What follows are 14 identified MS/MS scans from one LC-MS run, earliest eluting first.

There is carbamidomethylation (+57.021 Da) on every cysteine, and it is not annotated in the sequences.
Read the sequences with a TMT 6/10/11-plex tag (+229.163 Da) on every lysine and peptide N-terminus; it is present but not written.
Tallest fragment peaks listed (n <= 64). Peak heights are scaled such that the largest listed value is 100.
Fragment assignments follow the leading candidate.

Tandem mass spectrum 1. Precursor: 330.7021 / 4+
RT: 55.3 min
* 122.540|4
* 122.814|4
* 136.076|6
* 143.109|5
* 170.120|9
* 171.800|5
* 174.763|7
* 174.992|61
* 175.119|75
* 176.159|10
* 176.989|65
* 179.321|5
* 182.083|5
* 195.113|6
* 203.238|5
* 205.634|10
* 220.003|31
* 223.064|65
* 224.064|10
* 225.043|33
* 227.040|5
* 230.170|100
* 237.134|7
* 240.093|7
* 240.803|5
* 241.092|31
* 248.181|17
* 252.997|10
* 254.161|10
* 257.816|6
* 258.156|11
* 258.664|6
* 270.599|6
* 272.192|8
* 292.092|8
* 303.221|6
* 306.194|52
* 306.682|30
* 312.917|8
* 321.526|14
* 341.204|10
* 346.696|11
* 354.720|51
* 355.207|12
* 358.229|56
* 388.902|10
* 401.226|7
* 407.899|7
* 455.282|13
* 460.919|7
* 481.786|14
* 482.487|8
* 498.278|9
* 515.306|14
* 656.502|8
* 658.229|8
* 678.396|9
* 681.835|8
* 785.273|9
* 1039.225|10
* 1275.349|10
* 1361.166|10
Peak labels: 175.119 = y1 | 230.170 = tag ion | 258.156 = y4²⁺ | 306.194 = b3²⁺ | 306.682 = y5²⁺ | 321.526 = y8³⁺ | 346.696 = y6-NH3²⁺ | 354.720 = b4²⁺ | 355.207 = y6²⁺ | 358.229 = b1 | 401.226 = y3-NH3 | 455.282 = b2 | 481.786 = y8²⁺ | 498.278 = y4-NH3 | 515.306 = y4
Matches:
#1 QPRPPPSRR 0.99
Error: +0.6 ppm
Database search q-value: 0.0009
Observed mass: 1318.779 Da

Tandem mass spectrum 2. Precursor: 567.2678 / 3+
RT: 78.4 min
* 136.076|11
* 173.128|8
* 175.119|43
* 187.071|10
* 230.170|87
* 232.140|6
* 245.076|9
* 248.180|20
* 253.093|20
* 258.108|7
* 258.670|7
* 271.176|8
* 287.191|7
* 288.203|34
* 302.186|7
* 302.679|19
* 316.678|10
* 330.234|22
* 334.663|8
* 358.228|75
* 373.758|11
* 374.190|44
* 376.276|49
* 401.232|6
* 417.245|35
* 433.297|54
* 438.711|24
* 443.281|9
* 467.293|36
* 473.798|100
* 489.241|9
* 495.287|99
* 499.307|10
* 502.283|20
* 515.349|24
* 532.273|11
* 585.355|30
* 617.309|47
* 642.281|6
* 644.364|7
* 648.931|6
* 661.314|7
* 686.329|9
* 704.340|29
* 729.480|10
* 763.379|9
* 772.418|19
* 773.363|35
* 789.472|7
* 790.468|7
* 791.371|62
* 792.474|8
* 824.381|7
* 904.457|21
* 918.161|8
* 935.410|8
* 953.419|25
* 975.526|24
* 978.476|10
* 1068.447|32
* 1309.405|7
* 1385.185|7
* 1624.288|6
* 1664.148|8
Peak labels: 136.076 = imm(Y) | 175.119 = y1 | 230.170 = tag ion | 271.176 = y2-NH3 | 288.203 = y2 | 316.678 = b3²⁺ | 330.234 = a1 | 358.228 = b1 | 374.190 = b4²⁺ | 417.245 = y3 | 438.711 = b5²⁺ | 467.293 = a2 | 495.287 = b2 | 532.273 = y4 | 642.281 = b8²⁺ | 661.314 = y5 | 824.381 = y6 | 935.410 = y7-H2O | 953.419 = y7 | 1068.447 = y8
Matches:
#1 QHHDEYEDEIR 0.99
Error: +0.9 ppm
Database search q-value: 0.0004
Observed mass: 1698.782 Da

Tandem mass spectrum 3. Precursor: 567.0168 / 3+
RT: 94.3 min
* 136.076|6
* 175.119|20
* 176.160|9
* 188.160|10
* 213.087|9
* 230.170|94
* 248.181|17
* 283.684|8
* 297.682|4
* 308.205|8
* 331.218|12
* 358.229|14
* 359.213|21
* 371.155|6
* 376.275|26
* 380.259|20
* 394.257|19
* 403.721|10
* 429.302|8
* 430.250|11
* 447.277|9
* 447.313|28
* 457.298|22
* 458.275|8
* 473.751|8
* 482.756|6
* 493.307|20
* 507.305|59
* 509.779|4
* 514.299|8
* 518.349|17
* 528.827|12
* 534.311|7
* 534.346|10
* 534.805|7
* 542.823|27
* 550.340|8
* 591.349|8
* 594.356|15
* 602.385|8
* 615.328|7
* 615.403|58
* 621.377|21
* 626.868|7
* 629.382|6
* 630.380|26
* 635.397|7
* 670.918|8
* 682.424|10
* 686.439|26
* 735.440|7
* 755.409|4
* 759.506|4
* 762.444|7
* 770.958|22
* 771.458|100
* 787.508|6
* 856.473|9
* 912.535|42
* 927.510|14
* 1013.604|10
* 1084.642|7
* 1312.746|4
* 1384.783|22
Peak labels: 230.170 = tag ion | 308.205 = y4²⁺ | 331.218 = a1 | 359.213 = b1 | 376.275 = y1 | 394.257 = b3²⁺ | 429.302 = y2-H2O | 430.250 = b2 | 447.313 = y2 | 507.305 = b5²⁺ | 518.349 = y3 | 534.311 = b6-NH3²⁺ | 542.823 = b6²⁺ | 591.349 = b7²⁺ | 615.403 = y4 | 626.868 = b8²⁺ | 635.397 = y8²⁺ | 670.918 = y9²⁺ | 686.439 = y5 | 759.506 = a3 | 787.508 = b3 | 912.535 = y7 | 1013.604 = b5 | 1084.642 = b6
Matches:
#1 EAKPEAPAAK 0.99
Error: +0.1 ppm
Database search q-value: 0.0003
Observed mass: 1698.029 Da

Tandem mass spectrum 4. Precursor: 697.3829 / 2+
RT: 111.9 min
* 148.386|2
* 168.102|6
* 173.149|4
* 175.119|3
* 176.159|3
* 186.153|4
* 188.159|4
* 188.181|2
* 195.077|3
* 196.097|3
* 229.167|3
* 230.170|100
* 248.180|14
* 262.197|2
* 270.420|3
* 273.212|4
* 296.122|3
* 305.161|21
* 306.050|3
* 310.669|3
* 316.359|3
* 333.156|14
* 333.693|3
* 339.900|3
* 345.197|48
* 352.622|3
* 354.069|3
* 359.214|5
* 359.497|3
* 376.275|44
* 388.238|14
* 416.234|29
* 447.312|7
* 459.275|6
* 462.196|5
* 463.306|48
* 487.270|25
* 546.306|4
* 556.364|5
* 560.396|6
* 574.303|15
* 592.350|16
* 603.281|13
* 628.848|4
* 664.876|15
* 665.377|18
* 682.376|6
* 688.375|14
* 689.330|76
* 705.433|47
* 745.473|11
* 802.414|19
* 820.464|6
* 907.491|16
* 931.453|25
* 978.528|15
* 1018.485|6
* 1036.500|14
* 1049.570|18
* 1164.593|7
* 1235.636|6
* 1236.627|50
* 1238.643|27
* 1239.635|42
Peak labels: 230.170 = tag ion | 345.197 = b1 | 376.275 = y1 | 388.238 = a2 | 416.234 = b2 | 459.275 = a3 | 463.306 = y2 | 487.270 = b3 | 546.306 = a4 | 574.303 = b4 | 592.350 = y3 | 688.375 = p-H2O²⁺ | 689.330 = b5 | 705.433 = y4 | 802.414 = b6 | 820.464 = y5 | 907.491 = y6 | 931.453 = b7 | 978.528 = y7 | 1018.485 = b8 | 1049.570 = y8
Matches:
#1 DAASDLESK 0.99
Error: +0.7 ppm
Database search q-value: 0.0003
Observed mass: 1392.751 Da

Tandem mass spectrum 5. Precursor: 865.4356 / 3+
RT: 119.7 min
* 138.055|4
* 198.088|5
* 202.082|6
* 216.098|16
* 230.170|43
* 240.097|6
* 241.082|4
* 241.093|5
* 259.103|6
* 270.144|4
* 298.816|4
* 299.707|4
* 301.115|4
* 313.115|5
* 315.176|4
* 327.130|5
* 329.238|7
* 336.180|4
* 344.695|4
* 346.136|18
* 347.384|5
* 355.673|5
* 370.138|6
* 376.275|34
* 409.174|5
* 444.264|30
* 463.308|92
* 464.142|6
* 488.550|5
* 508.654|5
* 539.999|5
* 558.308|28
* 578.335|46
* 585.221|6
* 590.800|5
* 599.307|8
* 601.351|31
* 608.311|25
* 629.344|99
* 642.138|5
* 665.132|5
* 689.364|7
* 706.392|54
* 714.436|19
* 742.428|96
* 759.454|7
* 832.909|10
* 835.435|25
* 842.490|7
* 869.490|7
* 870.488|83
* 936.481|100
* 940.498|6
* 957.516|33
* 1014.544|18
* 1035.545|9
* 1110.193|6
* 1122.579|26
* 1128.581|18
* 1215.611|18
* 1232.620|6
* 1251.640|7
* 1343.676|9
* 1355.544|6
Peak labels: 198.088 = int. QS-H2O | 202.082 = int. NS | 216.098 = int. QS | 230.170 = tag ion | 241.093 = int. SGN-H2O | 259.103 = int. SGN | 301.115 = int. DNA | 329.238 = b1 | 344.695 = y4-H2O²⁺ | 346.136 = int. SGNS | 376.275 = y1 | 444.264 = b2 | 463.308 = y2 | 558.308 = b3 | 578.335 = y3 | 601.351 = a4 | 629.344 = b4 | 689.364 = y4-NH3 | 706.392 = y4 | 714.436 = a5 | 742.428 = b5 | 835.435 = y5 | 842.490 = a6 | 870.488 = b6 | 936.481 = y6 | 940.498 = b7-NH3 | 957.516 = b7 | 1014.544 = b8 | 1035.545 = y7 | 1122.579 = y8 | 1128.581 = b9 | 1215.611 = b10 | 1251.640 = y9 | 1343.676 = b11
Matches:
#1 VDNALQSGNSQESVTEQDSK 0.99
Error: -0.9 ppm
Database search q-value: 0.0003
Observed mass: 2593.285 Da

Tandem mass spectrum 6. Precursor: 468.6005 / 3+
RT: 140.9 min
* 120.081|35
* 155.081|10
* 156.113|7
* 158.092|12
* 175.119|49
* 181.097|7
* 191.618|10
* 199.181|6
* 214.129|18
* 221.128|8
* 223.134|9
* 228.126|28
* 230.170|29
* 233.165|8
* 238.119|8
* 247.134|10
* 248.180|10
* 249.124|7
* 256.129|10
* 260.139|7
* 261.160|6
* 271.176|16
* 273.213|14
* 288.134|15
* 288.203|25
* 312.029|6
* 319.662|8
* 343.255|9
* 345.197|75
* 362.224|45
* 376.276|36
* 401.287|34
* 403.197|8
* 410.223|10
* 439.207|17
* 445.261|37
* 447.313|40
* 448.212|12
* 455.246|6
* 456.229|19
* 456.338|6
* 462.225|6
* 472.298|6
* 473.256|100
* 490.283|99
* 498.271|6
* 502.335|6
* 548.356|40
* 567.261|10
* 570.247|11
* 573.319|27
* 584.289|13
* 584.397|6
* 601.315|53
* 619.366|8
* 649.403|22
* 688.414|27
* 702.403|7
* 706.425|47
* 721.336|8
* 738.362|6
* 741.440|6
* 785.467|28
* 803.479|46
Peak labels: 120.081 = imm(F) | 155.081 = int. PG | 158.092 = y1-NH3 | 175.119 = y1 | 221.128 = int. TF-CO | 230.170 = tag ion | 233.165 = int. FL-CO | 238.119 = int. PGT-H2O | 249.124 = int. TF | 256.129 = int. PGT | 261.160 = int. FL | 271.176 = y2-NH3 | 288.203 = y2 | 345.197 = b1 | 401.287 = y3 | 403.197 = int. PGTF | 445.261 = a2 | 455.246 = b2-H2O | 456.229 = b2-NH3 | 473.256 = b2 | 548.356 = y4 | 573.319 = a3 | 584.289 = b3-NH3 | 601.315 = b3 | 649.403 = y5 | 688.414 = y6-H2O | 706.425 = y6 | 738.362 = b5-NH3 | 785.467 = y7-H2O | 803.479 = y7
Matches:
#1 DQQPGTFLLR 0.99
Error: +1.8 ppm
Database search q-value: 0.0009
Observed mass: 1402.780 Da

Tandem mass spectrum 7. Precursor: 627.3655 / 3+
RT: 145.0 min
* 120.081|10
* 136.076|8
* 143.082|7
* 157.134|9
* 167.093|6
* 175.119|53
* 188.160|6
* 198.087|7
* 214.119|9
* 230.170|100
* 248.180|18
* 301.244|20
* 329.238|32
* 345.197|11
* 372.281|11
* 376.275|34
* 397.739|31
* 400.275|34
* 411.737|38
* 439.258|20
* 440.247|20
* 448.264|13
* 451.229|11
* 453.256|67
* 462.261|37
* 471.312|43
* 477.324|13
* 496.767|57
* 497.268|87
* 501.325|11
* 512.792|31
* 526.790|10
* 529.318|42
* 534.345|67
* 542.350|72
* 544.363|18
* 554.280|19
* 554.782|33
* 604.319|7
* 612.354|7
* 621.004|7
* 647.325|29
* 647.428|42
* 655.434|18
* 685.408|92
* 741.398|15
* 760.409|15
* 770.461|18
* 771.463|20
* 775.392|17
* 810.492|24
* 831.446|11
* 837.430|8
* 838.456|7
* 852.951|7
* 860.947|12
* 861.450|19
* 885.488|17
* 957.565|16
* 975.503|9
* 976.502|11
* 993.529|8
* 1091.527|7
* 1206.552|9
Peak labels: 120.081 = imm(F) | 136.076 = imm(Y) | 230.170 = tag ion | 372.281 = a2 | 376.275 = y1 | 400.275 = b2 | 411.737 = b6²⁺ | 453.256 = b7-H2O²⁺ | 462.261 = b7²⁺ | 477.324 = y2 | 501.325 = a3 | 526.790 = b8-H2O²⁺ | 529.318 = b3 | 534.345 = y3 | 647.428 = y4 | 685.408 = b5 | 810.492 = y5 | 957.565 = y6
Matches:
#1 GIEVGHTFYLGTK 0.90
Error: +7.3 ppm
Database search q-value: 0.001
Observed mass: 1879.075 Da
Probably co-isolated: VAAALDDGSALGRFER (3+), giving 175.119 = y1 | 451.229 = y3 | 471.312 = b3 | 542.350 = b4 | 655.434 = b5 | 770.461 = b6 | 885.488 = b7

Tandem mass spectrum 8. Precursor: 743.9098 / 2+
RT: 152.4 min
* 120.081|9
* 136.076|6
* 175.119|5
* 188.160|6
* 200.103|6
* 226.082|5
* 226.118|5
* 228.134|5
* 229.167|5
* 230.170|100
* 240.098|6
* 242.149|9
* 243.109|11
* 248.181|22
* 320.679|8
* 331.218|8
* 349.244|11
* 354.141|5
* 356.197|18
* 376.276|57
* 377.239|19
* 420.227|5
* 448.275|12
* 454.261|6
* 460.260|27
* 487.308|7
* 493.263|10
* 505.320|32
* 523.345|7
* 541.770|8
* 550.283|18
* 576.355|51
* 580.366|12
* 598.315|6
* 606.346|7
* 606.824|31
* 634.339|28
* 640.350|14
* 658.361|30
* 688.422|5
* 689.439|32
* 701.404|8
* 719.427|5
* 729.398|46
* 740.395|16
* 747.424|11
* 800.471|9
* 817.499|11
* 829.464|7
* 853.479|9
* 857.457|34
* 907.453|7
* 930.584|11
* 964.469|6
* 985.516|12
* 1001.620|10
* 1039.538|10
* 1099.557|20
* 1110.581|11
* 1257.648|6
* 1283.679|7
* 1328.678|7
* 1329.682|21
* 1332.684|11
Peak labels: 120.081 = imm(F) | 230.170 = tag ion | 349.244 = a1 | 376.276 = y1 | 377.239 = b1 | 448.275 = b2 | 523.345 = y2 | 580.366 = y3 | 606.346 = a4 | 634.339 = b4 | 719.427 = a5 | 740.395 = y4 | 747.424 = b5 | 853.479 = y5 | 907.453 = b6 | 964.469 = b7 | 1039.538 = y7 | 1110.581 = y8
Matches:
#1 FAGEICGFK 0.99
Error: -0.3 ppm
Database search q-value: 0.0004
Observed mass: 1485.805 Da

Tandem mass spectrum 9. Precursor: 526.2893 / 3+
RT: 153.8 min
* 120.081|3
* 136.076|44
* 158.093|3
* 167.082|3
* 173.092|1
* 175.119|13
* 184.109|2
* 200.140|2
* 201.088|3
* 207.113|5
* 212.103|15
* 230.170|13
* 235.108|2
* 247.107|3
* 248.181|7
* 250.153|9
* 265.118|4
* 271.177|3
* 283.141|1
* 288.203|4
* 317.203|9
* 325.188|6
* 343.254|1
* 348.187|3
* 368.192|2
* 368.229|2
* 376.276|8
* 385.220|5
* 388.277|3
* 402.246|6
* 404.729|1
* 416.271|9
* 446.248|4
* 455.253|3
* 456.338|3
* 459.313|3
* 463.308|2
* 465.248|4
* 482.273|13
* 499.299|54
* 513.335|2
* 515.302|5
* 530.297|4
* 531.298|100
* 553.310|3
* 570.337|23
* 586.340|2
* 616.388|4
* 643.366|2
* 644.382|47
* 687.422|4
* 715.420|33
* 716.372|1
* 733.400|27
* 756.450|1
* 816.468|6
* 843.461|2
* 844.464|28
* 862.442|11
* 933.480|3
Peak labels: 136.076 = imm(Y) | 158.093 = y1-NH3 | 173.092 = int. AE-CO | 175.119 = y1 | 184.109 = int. PN-CO | 201.088 = int. AE | 207.113 = int. YA-CO | 212.103 = int. PN | 230.170 = tag ion | 235.108 = int. YA | 250.153 = y4²⁺ | 271.177 = y2-NH3 | 283.141 = int. APN | 288.203 = y2 | 317.203 = b1 | 325.188 = int. PNL | 385.220 = y3-NH3 | 388.277 = a2 | 402.246 = y3 | 416.271 = b2 | 482.273 = y4-NH3 | 499.299 = y4 | 531.298 = b3 | 553.310 = y5-NH3 | 570.337 = y5 | 616.388 = a4 | 644.382 = b4 | 687.422 = a5 | 715.420 = b5 | 716.372 = y6-NH3 | 733.400 = y6 | 816.468 = a6 | 844.464 = b6 | 862.442 = y7 | 933.480 = y8
Matches:
#1 SVDLAEYAPNLR 0.99
Error: +0.1 ppm
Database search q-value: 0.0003
Observed mass: 1575.846 Da

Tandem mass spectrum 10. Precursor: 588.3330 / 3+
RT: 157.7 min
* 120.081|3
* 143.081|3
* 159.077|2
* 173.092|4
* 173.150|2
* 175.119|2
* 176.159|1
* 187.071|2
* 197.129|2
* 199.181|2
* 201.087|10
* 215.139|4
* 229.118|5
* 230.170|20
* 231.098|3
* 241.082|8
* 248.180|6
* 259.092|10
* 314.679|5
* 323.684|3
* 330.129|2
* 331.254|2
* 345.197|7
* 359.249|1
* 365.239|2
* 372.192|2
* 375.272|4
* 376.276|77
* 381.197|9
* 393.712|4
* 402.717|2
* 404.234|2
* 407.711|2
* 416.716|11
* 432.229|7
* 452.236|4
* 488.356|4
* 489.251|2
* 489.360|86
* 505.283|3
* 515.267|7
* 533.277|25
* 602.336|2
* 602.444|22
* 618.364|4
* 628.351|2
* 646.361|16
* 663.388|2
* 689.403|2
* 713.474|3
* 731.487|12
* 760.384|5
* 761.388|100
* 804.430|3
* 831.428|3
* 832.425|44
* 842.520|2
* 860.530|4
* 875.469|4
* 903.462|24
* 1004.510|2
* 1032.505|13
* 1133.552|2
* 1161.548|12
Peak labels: 143.081 = int. AA | 159.077 = int. DA-CO | 173.092 = int. AE-CO | 187.071 = int. DA | 197.129 = int. TL-H2O | 201.087 = int. AE | 215.139 = int. TL | 229.118 = int. LD | 230.170 = tag ion | 231.098 = int. EE-CO | 241.082 = int. EE-H2O | 259.092 = int. EE | 330.129 = int. AEE | 345.197 = b1 | 359.249 = y1-NH3 | 376.276 = y1 | 404.234 = a2 | 432.229 = b2 | 489.360 = y2 | 505.283 = a3 | 515.267 = b3-H2O | 533.277 = b3 | 602.444 = y3 | 618.364 = a4 | 628.351 = b4-H2O | 646.361 = b4 | 713.474 = y4-H2O | 731.487 = y4 | 761.388 = b5 | 804.430 = a6 | 832.425 = b6 | 842.520 = y5-H2O | 860.530 = y5 | 875.469 = a7 | 903.462 = b7 | 1004.510 = a8 | 1032.505 = b8 | 1133.552 = a9 | 1161.548 = b9
Matches:
#1 DSTLDAAEEIIK 0.99
Error: +0.3 ppm
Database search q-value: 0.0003
Observed mass: 1761.977 Da

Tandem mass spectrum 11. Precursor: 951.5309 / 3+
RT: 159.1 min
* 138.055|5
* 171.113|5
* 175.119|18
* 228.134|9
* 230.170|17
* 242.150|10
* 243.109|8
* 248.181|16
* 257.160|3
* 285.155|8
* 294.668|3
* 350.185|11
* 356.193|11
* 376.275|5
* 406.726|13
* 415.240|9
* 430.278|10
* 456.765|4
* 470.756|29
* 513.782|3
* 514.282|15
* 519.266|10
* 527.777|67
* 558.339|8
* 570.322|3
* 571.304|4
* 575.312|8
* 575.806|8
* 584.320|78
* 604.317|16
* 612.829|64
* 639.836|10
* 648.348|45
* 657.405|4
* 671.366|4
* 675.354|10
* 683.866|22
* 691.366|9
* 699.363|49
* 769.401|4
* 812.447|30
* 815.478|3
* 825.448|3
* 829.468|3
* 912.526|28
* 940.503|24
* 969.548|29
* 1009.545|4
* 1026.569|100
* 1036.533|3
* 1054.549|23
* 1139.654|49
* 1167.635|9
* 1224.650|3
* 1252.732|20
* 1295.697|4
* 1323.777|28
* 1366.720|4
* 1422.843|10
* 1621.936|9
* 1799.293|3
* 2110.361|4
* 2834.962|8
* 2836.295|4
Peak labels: 175.119 = y1 | 228.134 = int. LGG | 230.170 = tag ion | 242.150 = int. LGA | 257.160 = y2-NH3 | 285.155 = int. NLG | 356.193 = int. LQN | 430.278 = y4 | 456.765 = y9²⁺ | 514.282 = b4-CH4SO | 558.339 = y5 | 571.304 = b5-CH4SO | 657.405 = y6 | 699.363 = b6-CH4SO | 812.447 = b7-CH4SO | 815.478 = y8 | 912.526 = y9 | 940.503 = b8-CH4SO | 969.548 = y10 | 1009.545 = y11-NH3 | 1026.569 = y11 | 1054.549 = b9-CH4SO | 1139.654 = y12 | 1167.635 = b10-CH4SO | 1224.650 = b11-CH4SO | 1252.732 = y13 | 1295.697 = b12-CH4SO | 1323.777 = y14 | 1366.720 = b13-CH4SO | 1422.843 = y15 | 1621.936 = y18
Matches:
#1 GM(+15.99)GSGQLQNLGAAVAILGGPGTVQGVVR 0.90
Error: +5.9 ppm
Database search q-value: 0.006
Observed mass: 2851.571 Da

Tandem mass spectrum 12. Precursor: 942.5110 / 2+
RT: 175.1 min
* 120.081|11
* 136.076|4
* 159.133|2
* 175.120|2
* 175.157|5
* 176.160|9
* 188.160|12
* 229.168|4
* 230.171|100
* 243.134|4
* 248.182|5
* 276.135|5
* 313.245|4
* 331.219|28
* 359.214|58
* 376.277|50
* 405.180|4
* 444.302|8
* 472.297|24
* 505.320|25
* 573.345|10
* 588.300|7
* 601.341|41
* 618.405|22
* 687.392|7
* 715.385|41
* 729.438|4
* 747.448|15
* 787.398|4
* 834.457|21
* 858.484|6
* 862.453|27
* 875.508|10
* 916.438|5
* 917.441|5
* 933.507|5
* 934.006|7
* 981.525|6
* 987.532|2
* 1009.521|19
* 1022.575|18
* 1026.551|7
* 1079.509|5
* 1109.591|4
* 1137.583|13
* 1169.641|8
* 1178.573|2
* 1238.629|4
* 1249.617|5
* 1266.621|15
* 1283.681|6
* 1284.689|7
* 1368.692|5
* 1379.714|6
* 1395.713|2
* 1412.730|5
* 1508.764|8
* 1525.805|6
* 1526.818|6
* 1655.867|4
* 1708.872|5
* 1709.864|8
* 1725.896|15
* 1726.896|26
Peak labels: 120.081 = imm(F) | 230.171 = tag ion | 243.134 = int. LE | 276.135 = int. FQ | 331.219 = a1 | 359.214 = b1 | 376.277 = y1 | 405.180 = int. FQE | 444.302 = a2 | 472.297 = b2 | 505.320 = y2 | 573.345 = a3 | 601.341 = b3 | 618.405 = y3 | 687.392 = a4 | 715.385 = b4 | 729.438 = y4-H2O | 747.448 = y4 | 834.457 = a5 | 858.484 = y5-NH3 | 862.453 = b5 | 875.508 = y5 | 933.507 = p-H2O²⁺ | 934.006 = p-NH3²⁺ | 981.525 = a6 | 1009.521 = b6 | 1022.575 = y6 | 1109.591 = a7 | 1137.583 = b7 | 1169.641 = y7 | 1238.629 = a8 | 1266.621 = b8 | 1283.681 = y8 | 1284.689 = y8+i | 1379.714 = b9 | 1395.713 = y9-NH3 | 1412.730 = y9 | 1508.764 = b10 | 1525.805 = y10 | 1526.818 = y10+i
Matches:
#1 ELENFFQELEK 0.99
Error: -0.4 ppm
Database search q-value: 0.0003
Observed mass: 1883.007 Da

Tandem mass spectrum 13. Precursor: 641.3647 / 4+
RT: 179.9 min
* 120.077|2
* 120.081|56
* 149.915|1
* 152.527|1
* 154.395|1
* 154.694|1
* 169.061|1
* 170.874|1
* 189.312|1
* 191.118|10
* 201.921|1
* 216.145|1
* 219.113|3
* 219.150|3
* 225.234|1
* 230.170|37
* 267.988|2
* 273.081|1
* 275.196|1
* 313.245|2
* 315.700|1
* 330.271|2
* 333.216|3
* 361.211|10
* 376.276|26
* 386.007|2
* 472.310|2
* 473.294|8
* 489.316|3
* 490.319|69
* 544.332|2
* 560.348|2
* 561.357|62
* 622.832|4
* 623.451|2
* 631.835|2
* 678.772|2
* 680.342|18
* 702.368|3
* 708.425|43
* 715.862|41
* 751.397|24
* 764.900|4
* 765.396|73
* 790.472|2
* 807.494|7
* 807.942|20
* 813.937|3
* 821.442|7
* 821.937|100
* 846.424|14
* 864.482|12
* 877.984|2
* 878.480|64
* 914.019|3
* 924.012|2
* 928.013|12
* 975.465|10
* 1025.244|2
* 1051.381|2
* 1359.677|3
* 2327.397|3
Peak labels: 120.081 = imm(F) | 191.118 = int. FA-CO | 219.113 = int. FA | 230.170 = tag ion | 333.216 = a1 | 361.211 = b1 | 376.276 = y1 | 472.310 = y2-H2O | 473.294 = y2-NH3 | 490.319 = y2 | 544.332 = y3-NH3 | 561.357 = y3 | 622.832 = b8²⁺ | 680.342 = b9²⁺ | 708.425 = y4 | 715.862 = b10²⁺ | 765.396 = b11²⁺ | 790.472 = y5-NH3 | 807.494 = y5 | 821.937 = b12²⁺ | 846.424 = b5 | 878.480 = b13²⁺ | 928.013 = b14²⁺ | 975.465 = b6 | 1359.677 = b9
Matches:
#1 MLQEDELRDAVLLVFANK 0.99
Error: +0.2 ppm
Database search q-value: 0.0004
Observed mass: 2561.430 Da

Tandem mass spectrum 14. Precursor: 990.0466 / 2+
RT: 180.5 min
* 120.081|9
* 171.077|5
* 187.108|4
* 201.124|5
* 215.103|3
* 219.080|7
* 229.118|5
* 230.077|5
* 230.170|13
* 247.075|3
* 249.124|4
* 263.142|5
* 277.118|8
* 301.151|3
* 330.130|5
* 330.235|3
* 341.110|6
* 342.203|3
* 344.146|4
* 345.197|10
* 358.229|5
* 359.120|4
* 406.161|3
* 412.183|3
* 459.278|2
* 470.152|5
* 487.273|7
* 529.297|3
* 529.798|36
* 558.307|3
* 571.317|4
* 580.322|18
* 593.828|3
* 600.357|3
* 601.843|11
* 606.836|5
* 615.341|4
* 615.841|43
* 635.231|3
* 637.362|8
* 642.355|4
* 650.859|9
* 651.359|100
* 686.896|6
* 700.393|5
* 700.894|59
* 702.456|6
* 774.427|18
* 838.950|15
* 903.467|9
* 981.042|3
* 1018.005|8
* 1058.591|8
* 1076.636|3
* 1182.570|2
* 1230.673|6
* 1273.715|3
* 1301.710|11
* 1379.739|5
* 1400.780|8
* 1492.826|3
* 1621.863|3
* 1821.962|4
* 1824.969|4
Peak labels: 230.170 = tag ion | 330.235 = a1 | 358.229 = b1 | 459.278 = a2 | 487.273 = b2 | 600.357 = b3 | 774.427 = b5 | 903.467 = b6 | 981.042 = p-H2O²⁺ | 1076.636 = y10 | 1379.739 = y13 | 1492.826 = y14 | 1621.863 = y15
Matches:
#1 QELSSELSTLLSSLSR 0.90
Error: +0.1 ppm
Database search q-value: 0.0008
Observed mass: 1978.079 Da

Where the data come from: The specimen is from Homo sapiens. Sample details: material: lung tissue; clinical group: never-smoker lung adenocarcinoma without EGFR or ALK alteration; extract: tryptic peptides, high-pH reversed-phase fraction, global proteome; fraction: 14. The proteins were cleaved with trypsin. Acquired on Q Exactive with HCD.